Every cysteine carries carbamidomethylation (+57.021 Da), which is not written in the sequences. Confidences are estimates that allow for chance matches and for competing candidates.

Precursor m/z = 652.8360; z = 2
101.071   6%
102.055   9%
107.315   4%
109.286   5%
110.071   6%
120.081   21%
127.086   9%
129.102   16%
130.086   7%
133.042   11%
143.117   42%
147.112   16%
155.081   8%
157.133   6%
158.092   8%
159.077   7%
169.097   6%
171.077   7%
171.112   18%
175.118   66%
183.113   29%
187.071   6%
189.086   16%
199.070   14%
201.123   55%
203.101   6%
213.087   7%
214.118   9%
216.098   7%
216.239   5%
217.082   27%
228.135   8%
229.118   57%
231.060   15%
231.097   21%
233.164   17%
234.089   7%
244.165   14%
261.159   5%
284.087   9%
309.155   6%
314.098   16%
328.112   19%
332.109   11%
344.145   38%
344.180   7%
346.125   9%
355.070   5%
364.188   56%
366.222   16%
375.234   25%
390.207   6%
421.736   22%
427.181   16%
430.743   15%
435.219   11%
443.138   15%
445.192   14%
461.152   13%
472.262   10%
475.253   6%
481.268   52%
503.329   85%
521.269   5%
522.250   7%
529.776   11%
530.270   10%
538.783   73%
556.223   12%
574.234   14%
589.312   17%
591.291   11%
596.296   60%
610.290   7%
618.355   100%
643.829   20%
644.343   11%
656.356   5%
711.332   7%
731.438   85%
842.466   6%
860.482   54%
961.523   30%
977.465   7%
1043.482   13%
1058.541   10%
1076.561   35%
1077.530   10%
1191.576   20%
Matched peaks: 175.118 [y(1) +R], 375.234 [y(3) +TV], 503.329 [y(4) +K], 618.355 [y(5) +D], 731.438 [y(6) +I], 366.222 [y(6)^2], 860.482 [y(7) +E], 430.743 [y(7)^2], 961.523 [y(8) +T], 481.268 [y(8)^2], 1076.561 [y(9) +D], 538.783 [y(9)^2], 1191.576 [y(10) +D], 596.296 [y(10)^2], 229.118 [b(2) +LD], 344.145 [b(3) +D], 445.192 [b(4) +T], 574.234 [b(5) +E], 158.092 [y(1)-NH3], 842.466 [y(7)-H2O], 421.736 [y(7)-H2O^2], 472.262 [y(8)-H2O^2], 1058.541 [y(9)-H2O], 529.776 [y(9)-H2O^2], 530.270 [y(9)-NH3^2], 427.181 [b(4)-H2O], 556.223 [b(5)-H2O], 201.123 [a(2)], 643.829 [parent-H2O^2], 189.086 [int DT-CO], 199.070 [int DT-H2O], 203.101 [int TE-CO], 213.087 [int TE-H2O], 217.082 [int DT], 231.060 [int DD], 231.097 [int TE], 314.098 [int DDT-H2O], 328.112 [int DTE-H2O], 332.109 [int DDT], 344.180 [int TEI], 346.125 [int DTE], 461.152 [int DDTE], 102.055 [imm(E)]
Interpretation: LDDTEIDKTVR, probability 0.99
Modifications: none
Theoretical neutral mass: 1303.6620 Da
Precursor error: -3.5 ppm
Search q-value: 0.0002
Organism: Salmo salar

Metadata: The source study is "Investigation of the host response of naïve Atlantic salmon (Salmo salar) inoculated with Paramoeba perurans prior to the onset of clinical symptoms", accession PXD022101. Sample origin: Salmo salar. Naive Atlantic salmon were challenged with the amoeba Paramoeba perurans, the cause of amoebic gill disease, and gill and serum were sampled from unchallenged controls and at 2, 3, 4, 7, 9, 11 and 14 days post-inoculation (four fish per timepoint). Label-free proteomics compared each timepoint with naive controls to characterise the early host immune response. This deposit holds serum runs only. Recorded for this sample: material: blood serum. The peptides result from digestion with trypsin. Mass spectrometer: Q Exactive. Fragmentation method: HCD.